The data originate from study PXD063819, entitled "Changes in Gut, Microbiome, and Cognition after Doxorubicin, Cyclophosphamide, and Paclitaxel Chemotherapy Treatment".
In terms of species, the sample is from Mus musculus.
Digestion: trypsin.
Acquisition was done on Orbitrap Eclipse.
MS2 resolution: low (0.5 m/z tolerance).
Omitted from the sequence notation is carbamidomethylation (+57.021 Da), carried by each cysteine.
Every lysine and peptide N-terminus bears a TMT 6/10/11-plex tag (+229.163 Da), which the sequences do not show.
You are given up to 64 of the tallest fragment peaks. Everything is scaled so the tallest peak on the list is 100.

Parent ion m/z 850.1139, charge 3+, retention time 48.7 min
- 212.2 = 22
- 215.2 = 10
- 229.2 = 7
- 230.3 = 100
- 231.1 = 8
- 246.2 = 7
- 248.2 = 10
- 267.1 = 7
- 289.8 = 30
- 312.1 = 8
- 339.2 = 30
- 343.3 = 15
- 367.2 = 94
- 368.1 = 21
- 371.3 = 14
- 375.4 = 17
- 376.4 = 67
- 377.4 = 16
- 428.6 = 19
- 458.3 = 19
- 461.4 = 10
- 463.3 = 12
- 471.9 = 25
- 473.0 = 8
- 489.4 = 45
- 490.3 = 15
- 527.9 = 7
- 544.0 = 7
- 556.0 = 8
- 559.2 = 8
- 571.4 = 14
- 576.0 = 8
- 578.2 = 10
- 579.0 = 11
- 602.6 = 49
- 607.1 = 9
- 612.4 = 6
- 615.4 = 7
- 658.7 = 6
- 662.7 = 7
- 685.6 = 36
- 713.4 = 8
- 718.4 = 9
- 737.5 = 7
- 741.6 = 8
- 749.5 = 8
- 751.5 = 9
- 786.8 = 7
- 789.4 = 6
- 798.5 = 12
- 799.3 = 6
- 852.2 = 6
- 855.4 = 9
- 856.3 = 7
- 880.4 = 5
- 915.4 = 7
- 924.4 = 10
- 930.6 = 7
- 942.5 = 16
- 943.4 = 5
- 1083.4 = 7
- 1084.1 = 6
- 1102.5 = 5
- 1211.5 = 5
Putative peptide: HPNYNSWTLDNDIM(+15.99)LIK
Probability correct: 99%
Modifications: oxidation on M14
Monoisotopic mass: 2547.3197 Da
Error: +0.1 ppm
Bond coverage: 10 of 16
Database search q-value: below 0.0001
Protein: Anionic trypsin-2 (Prss2, P07146)
Organism: Mus musculus
Measured neutral mass: 2547.320 Da
Assigned peaks: 289.8 b3++; 339.2 a1; 367.2 b1; 368.1 b1 M+1; 371.3 b4++; 375.4 y4++; 376.4 y1; 377.4 y1 M+1; 471.9 b6++; 489.4 y2; 490.3 y2 M+1; 578.2 b3; 602.6 y3; 615.4 b8++; 713.4 a4; 749.5 y4; 855.4 b5; 924.4 b6-H2O; 942.5 b6; 943.4 b6 M+1; 1211.5 b8-H2O